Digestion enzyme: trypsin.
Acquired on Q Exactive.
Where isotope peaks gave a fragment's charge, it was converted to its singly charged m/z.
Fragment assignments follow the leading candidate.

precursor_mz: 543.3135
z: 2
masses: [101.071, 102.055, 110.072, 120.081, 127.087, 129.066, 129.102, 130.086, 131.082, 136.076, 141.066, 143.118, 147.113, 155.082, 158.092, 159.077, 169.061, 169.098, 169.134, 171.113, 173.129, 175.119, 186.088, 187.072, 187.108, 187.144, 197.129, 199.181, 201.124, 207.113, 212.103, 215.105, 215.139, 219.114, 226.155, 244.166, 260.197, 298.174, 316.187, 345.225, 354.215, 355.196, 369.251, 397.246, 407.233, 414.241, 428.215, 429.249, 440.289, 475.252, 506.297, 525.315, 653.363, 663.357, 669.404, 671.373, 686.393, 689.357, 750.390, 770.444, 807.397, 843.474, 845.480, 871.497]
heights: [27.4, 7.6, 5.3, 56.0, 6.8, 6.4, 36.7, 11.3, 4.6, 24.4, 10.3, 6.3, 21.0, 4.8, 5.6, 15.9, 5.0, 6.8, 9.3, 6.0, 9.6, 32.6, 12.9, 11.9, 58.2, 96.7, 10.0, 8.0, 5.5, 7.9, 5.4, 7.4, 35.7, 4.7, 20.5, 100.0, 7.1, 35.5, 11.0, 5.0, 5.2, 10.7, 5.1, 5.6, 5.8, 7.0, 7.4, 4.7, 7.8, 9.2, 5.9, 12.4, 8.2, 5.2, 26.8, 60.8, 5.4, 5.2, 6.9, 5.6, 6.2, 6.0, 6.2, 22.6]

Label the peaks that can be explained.
147.113 = y1 +K | 244.166 = y2 +P | 475.252 = y5 +SGS | 671.373 = y7 +PV | 770.444 = y8 +V | 871.497 = y9 +T | 215.139 = b2 +TI | 316.187 = b3 +T | 129.102 = y1-H2O | 130.086 = y1-NH3 | 226.155 = y2-H2O | 653.363 = y7-H2O | 197.129 = b2-H2O | 298.174 = b3-H2O | 397.246 = b4-H2O | 187.144 = a2 | 169.098 = int(VS-H2O) | 173.129 = int(TV-CO) | 187.108 = int(VS) | 201.124 = int(TV) | 428.215 = int(PVSGS)

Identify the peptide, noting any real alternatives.
- TITVPVSGSPK 0.99